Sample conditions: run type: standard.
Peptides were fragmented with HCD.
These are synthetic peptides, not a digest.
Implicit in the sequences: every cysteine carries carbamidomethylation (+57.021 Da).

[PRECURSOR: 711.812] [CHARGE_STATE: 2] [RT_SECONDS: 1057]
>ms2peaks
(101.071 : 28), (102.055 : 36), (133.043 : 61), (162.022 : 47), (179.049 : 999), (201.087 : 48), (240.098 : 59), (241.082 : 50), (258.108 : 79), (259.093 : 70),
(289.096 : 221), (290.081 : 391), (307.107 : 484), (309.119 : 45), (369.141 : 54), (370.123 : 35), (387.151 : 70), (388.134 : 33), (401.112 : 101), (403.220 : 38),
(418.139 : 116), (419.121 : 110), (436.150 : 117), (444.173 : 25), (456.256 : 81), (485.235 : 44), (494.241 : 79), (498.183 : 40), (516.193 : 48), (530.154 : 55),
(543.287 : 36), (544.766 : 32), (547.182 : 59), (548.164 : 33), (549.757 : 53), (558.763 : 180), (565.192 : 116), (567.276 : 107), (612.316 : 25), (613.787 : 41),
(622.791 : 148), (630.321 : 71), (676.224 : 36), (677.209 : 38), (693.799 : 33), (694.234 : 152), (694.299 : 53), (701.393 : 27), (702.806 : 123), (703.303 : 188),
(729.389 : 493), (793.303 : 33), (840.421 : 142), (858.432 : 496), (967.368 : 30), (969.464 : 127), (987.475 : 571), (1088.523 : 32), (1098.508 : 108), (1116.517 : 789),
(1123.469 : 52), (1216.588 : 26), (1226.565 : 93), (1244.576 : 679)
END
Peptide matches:
* EAVRSSVEEEQC, probability 99%
Mods: only the fixed ones
Calculated monoisotopic mass: 1421.6093 Da
Share of listed intensity explained: 94%
Measured neutral mass: 1421.609 Da
Order not shown by the fragments: E1-A2
Peak identities:
Q immonium: 101.071
a1+: 102.055
C(cam) immonium: 133.043
y1+: 179.049
b2+: 201.087
int. EQ-H2O: 240.098
int. EE-H2O: 241.082
int. EQ: 258.108
int. EE: 259.093
y2-H2O+: 289.096
y2-NH3+: 290.081
y2+: 307.107
int. EEQ-H2O: 369.141
int. EEE-H2O: 370.123
int. EEQ: 387.151
int. EEE: 388.134
y3-H2O+: 418.139
y3-NH3+: 419.121
y3+: 436.150
b4+: 456.256
b9-H2O++: 485.235
b9++: 494.241
int. EEEQ: 516.193
b5+: 543.287
y4-H2O+: 547.182
y4-NH3+: 548.164
b10-H2O++: 549.757
b10++: 558.763
y4+: 565.192
b6-H2O+: 612.316
b11-H2O++: 613.787
b11++: 622.791
b6+: 630.321
y5-H2O+: 676.224
y5-NH3+: 677.209
y5+: 694.234
a7+: 701.393
prec-H2O++: 702.806
prec-NH3++: 703.303
b7+: 729.389
y6+: 793.303
b8-H2O+: 840.421
b8+: 858.432
y8+: 967.368
b9-H2O+: 969.464
b9+: 987.475
a10+: 1088.523
b10-H2O+: 1098.508
b10+: 1116.517
y9+: 1123.469
a11+: 1216.588
b11-H2O+: 1226.565
b11+: 1244.576